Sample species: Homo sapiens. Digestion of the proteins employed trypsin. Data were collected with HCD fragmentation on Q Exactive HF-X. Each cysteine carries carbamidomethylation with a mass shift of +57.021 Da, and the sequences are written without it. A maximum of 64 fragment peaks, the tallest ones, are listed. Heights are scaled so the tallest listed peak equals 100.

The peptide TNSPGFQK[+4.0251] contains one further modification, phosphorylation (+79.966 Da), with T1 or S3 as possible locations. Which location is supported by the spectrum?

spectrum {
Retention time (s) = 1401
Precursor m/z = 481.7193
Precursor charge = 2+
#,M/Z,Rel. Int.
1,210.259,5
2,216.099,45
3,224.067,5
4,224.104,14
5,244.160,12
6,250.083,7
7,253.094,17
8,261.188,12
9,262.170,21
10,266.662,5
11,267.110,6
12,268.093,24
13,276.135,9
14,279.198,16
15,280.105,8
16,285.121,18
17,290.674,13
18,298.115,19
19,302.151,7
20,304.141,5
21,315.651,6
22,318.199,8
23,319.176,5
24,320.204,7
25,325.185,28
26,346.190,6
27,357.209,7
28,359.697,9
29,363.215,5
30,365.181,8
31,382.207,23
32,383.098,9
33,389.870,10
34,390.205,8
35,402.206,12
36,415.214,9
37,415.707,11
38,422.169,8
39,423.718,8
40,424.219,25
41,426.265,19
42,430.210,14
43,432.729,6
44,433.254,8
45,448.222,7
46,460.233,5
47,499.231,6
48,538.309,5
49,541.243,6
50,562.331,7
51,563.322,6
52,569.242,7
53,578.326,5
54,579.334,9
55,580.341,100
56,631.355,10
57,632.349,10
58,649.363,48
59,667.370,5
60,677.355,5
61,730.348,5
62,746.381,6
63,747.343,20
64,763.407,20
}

The modification must be on S3, not on T1, to fit b2 at 216.099 and y6 at 747.343. The modified site is S3, giving TNS[+79.9663]PGFQK[+4.0251].

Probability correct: 99%
Ion assignments: y5 580.341 | y6-H3PO4 649.363 | b2 216.099 | y6-H3PO4^2 325.185 | y7-H3PO4^2 382.207 | y2-NH3 262.170 | y7-H3PO4 763.407 | y6 747.343 | y3 426.265 | b3-H3PO4 285.121 | y2 279.198 | PGFQ internal 430.210 | y5^2 290.674 | y2-H2O 261.188 | b3 383.098 | FQ internal 276.135 | PGF internal 302.151 | p-H3PO4^2 432.729